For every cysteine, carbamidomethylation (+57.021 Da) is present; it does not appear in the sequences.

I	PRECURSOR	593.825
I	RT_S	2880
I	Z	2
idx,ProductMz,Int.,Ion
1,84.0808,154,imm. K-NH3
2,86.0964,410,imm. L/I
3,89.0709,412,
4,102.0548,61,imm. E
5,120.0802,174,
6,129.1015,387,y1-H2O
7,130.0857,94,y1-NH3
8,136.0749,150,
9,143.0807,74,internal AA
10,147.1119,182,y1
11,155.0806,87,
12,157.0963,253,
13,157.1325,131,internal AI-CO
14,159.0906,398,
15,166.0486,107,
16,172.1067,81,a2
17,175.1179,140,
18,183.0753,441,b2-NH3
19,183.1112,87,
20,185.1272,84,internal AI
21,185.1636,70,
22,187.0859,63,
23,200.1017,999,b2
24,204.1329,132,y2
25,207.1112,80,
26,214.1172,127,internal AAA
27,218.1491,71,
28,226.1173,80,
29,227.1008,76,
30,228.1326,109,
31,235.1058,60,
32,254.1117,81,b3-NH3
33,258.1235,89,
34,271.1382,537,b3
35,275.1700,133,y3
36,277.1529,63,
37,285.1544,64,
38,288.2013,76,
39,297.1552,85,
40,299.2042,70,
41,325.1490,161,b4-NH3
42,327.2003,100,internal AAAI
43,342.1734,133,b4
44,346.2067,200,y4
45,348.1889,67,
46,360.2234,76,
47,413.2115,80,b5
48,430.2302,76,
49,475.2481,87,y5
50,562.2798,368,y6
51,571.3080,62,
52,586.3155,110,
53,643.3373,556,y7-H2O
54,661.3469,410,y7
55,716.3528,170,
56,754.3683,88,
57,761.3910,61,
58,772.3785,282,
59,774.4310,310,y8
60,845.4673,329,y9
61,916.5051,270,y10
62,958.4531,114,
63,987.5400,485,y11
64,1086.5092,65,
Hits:
1. AQAAAIVSEAAGK - high
PTMs: none; Explained intensity: 65%; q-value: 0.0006; Precursor neutral mass: 1185.635 Da

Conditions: Protease used: trypsin. Fragment spectra were generated by HCD and measured on Q Exactive Plus.